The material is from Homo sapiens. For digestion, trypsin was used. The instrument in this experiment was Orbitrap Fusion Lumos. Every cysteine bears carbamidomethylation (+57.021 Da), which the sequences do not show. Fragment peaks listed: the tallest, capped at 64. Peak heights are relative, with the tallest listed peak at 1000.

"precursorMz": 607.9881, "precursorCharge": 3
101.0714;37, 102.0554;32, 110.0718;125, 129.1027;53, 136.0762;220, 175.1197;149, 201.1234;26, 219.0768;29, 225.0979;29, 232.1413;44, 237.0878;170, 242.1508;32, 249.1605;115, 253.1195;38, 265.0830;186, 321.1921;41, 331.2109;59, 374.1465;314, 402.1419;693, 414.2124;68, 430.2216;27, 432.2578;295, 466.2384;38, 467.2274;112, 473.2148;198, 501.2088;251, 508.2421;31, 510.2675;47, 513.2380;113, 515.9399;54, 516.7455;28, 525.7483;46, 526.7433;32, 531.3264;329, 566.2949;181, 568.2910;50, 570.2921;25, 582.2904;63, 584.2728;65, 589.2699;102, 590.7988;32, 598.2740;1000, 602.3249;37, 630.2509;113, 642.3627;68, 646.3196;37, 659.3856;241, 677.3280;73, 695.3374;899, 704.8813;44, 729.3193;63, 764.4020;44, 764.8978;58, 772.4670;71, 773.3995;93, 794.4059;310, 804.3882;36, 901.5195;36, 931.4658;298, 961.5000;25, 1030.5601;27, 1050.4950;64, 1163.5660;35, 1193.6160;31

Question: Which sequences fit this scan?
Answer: LYHSKYEELQVTVGR, very strong

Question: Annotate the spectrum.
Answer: imm Q = 101.0714; imm E = 102.0554; imm H = 110.0718; imm Y = 136.0762; y1 = 175.1197; y2 = 232.1413; a2 = 249.1605; y6-H2O++ = 321.1921; y3 = 331.2109; b3 = 414.2124; y4 = 432.2578; SKYE internal = 508.2421; y13+++ = 515.9399; b8-H2O++ = 516.7455; b8++ = 525.7483; y5 = 531.3264; y14+++ = 570.2921; b9++ = 582.2904; y6-NH3 = 642.3627; b10++ = 646.3196; y6 = 659.3856; y12++ = 704.8813; y13-H2O++ = 764.4020; y13-NH3++ = 764.8978; y7 = 772.4670; y13++ = 773.3995; y8 = 901.5195; y9 = 1030.5601; b8 = 1050.4950; b9 = 1163.5660; y10 = 1193.6160